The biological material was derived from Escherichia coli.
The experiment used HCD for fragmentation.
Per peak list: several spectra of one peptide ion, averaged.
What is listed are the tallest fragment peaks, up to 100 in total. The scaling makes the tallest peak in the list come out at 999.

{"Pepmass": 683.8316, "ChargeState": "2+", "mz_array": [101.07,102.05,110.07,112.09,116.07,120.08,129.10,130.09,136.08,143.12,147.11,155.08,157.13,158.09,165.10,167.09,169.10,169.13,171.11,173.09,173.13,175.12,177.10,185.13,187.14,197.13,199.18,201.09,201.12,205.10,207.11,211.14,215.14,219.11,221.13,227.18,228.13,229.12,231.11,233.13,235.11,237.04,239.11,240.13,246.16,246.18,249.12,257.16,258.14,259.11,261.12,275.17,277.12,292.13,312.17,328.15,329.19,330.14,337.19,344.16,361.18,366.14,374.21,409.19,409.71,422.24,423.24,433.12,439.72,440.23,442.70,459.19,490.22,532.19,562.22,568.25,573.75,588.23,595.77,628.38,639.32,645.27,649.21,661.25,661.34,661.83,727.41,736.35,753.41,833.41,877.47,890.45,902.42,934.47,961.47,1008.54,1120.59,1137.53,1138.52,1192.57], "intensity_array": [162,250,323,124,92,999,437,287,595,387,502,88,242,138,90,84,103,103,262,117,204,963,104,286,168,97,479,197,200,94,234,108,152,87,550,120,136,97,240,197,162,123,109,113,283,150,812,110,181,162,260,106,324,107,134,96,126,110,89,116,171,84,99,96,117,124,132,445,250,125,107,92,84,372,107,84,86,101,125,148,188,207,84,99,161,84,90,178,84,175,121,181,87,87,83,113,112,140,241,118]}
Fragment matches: 147.11: y1 +K | 246.18: y2 +V | 736.35: y6 | 833.41: y7 +P | 961.47: y9 +GA | 171.11: b2 +GL | 258.14: b3 +S | 129.10: y1-18 | 130.09: y1-17 | 240.13: b3-18 | 143.12: a2 | 102.05: imm E | 120.08: imm F
Assignment: GLSF[Deamidated]GAPTEMEVK
Estimated probability: 0.99
Modified residues: deamidation on F4; Chemical formula: C60H95N13O21S; Calculated monoisotopic mass: 1365.6486 Da; Matched intensity: 21%; Bond coverage: 7 of 12; Protein match: Glutamate-1-semialdehyde 2,1-aminomutase (hemL, P23893); Residues: 82-94